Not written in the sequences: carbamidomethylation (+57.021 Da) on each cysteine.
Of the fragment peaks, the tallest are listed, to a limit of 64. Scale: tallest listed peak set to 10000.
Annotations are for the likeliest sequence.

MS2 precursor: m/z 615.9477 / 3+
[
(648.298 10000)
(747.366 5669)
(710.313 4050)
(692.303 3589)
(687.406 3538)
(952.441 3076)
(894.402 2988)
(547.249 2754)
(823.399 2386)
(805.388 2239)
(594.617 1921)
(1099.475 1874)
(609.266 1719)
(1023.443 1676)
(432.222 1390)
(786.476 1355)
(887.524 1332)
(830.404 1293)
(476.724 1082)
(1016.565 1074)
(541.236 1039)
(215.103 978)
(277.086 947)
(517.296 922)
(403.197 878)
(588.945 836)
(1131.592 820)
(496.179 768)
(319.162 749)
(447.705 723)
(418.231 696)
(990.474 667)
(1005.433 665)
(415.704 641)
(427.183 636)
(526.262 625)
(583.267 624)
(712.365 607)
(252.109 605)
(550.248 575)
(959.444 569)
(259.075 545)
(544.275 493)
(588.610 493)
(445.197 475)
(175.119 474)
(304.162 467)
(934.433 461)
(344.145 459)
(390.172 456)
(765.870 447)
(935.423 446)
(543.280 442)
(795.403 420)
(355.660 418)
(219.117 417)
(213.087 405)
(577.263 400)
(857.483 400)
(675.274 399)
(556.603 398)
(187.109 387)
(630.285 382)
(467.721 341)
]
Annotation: 175.119 y1 | 252.109 b2 | 259.075 internal EM[+15.9949]-H2O | 277.086 internal EM[+15.9949] | 304.162 y2 | 355.660 b6 2+ | 390.172 internal LEM[+15.9949] | 403.197 b7-H2O 2+ | 415.704 y7-CH4SO 2+ | 432.222 y3 | 447.705 y7 2+ | 467.721 b8-H2O 2+ | 476.724 b8 2+ | 496.179 b4 | 541.236 b9-H2O 2+ | 547.249 y4 | 550.248 b9 2+ | 594.617 prec-CH4SO 3+ | 609.266 b5 | 630.285 y5-H2O | 648.298 y5 | 692.303 b6-H2O | 710.313 b6 | 747.366 y6 | 795.403 a7 | 805.388 b7-H2O | 823.399 b7 | 830.404 y7-CH4SO | 894.402 y7 | 934.433 b8-H2O | 935.423 b8-NH3 | 952.441 b8 | 959.444 y8-CH4SO | 1005.433 y8-H2O | 1023.443 y8 | 1099.475 b9
Leading candidate: NHDELTLEM[+15.9949]VTDQER
ID confidence: 99%
Other possibilities: -
Modified residues: oxidation on M9 | Calculated mass: 1844.8211 Da | Precursor mass error: +0.1 ppm | Explained intensity: 74% | Bonds covered: 12 of 14 | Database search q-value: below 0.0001 | Source protein: maltose alpha-D-glucosyltransferase (treS, A0A0D8FYM6) | Residues: 318-332 | Observed mass: 1844.821 Da | Residues whose order the peaks leave open: N1-H2, D3-E4

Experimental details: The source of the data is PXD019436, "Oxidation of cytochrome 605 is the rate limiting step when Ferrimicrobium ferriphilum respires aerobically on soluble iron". Sample from Ferrimicrobium acidiphilum DSM 19497. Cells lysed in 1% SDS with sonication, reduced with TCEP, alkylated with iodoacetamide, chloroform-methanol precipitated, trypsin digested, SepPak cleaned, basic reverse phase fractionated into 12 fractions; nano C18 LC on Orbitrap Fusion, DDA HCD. Sample conditions: strain: DSM 19497; material: cells. Digestion protease: trypsin. The measurements used Orbitrap Fusion as the mass spectrometer and HCD for fragmentation.